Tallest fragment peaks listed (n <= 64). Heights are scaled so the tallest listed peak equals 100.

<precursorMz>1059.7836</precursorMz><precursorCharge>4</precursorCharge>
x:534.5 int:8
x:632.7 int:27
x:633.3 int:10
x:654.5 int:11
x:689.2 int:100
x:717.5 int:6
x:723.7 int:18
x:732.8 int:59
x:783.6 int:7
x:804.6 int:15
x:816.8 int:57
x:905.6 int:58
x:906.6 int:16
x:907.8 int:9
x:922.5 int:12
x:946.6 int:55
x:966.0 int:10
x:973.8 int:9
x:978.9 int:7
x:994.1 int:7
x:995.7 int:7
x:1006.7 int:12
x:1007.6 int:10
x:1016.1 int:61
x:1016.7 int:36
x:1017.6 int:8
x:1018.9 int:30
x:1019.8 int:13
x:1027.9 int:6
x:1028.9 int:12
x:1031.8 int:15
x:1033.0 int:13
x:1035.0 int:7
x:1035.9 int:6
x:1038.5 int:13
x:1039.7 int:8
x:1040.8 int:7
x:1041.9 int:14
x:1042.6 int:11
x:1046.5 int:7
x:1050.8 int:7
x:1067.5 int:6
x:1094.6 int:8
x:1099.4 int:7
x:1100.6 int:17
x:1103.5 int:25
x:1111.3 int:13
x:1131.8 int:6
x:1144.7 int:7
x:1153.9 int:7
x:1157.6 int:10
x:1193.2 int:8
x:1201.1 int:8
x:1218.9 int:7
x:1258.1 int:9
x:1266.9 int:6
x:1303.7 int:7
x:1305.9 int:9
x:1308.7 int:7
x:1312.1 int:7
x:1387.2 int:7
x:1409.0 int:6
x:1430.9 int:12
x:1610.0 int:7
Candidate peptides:
  (tmtpro)-RPSFSSTPVISPAPN(deam)STPANSNTNSNSSLITSQDAVER, 60%
  (tmtpro)-RPSFSSTPVISPAPNSTPAN(deam)SNTNSNSSLITSQDAVER, 10%
Neutral mass: 4235.105 Da
Explained peaks, assuming the first: b_7++ 534.5 | b_9++ 632.7 | b_10++ 689.2 | y_6+ 717.5 | b_11++ 732.8 | y_7+ 804.6 | b_13++ 816.8 | y_8+ 905.6 | y_8+ isotope 906.6 | b_17++ 1016.7 | y_9+ 1018.9 | y_9+ isotope 1019.8 | b_7-NH3+ 1050.8 | b_19++ 1100.6 | y_21++ 1103.5 | y_10+ 1131.8 | y_22-H2O++ 1144.7 | y_22++ 1153.9 | y_11+ 1218.9 | y_12+ 1305.9 | y_27++ 1387.2 | y_28++ 1430.9 | b_29++ 1610.0

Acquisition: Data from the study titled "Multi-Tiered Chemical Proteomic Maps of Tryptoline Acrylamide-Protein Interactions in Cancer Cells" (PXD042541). Derived from Homo sapiens. Conditions of this sample: strain: Ramos; material: cells. The peptides come from proteins digested with trypsin. These are CID spectra. Fragment tolerance: 0.5 m/z.